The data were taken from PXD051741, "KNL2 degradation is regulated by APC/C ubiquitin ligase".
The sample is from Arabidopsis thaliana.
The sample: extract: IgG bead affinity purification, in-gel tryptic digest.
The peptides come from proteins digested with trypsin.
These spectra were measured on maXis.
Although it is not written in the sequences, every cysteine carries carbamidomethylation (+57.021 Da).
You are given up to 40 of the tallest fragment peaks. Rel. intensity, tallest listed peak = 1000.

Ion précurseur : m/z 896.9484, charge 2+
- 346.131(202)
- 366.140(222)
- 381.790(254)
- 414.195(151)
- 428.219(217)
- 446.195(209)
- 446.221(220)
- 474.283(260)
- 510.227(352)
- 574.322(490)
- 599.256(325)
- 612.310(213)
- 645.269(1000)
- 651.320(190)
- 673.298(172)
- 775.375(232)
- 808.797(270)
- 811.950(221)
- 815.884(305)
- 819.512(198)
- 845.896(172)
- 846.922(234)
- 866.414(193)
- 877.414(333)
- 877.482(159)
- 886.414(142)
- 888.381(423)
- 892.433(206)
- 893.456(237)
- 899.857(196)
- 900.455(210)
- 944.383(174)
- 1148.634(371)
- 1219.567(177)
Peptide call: MTTSSHPPPSPVPTTQK (weak)
Assigned peaks: 574.322 -> y5, 1148.634 -> y11, 645.269 -> b6, 1219.567 -> b12